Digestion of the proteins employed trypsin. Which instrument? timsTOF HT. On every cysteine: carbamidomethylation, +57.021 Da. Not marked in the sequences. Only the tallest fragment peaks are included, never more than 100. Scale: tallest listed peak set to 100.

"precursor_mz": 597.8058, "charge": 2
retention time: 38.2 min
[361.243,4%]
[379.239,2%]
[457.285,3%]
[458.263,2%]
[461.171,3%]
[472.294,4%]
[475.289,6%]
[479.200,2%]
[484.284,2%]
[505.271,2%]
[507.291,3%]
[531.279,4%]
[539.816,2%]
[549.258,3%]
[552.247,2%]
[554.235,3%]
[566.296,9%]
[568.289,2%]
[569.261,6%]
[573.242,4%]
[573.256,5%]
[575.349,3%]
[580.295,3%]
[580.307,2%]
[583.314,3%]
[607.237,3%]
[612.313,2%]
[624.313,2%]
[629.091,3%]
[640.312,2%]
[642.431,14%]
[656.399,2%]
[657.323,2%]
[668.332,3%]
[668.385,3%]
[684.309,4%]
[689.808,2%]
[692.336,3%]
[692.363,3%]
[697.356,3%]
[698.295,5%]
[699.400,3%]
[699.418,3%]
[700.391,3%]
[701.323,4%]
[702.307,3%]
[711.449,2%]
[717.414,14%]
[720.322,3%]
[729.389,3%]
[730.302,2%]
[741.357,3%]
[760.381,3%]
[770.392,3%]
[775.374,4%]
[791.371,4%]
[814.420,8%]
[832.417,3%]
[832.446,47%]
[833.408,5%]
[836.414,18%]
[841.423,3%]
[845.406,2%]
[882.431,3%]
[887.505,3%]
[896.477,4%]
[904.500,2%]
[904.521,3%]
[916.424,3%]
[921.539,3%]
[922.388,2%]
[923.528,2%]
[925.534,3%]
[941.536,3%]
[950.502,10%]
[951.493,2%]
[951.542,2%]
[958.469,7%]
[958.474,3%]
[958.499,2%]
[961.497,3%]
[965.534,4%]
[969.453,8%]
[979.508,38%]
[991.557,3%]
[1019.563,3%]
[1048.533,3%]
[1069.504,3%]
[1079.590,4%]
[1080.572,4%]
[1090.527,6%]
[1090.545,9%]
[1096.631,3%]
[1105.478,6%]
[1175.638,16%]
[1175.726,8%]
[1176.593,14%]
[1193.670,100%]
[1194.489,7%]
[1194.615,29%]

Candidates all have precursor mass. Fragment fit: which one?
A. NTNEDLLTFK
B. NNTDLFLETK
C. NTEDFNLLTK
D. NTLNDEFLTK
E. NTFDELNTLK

E, i.e. NTFDELNTLK. Matched fragment ions of the b and y series: 2 for A, 1 for B, 4 for C, 3 for D and 8 for E.

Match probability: 99%
Matched peaks:
  832.45 y7
  979.51 y8
  717.41 y6
  814.42 y7-18
  475.29 y4
  1080.57 y9
  361.24 y3
  700.39 y6-17
  457.29 y4-18
  702.31 b6-18
  961.50 y8-18
  607.24 b5
  461.17 b4-17
  699.40 y6-18
  720.32 b6
  458.26 y4-17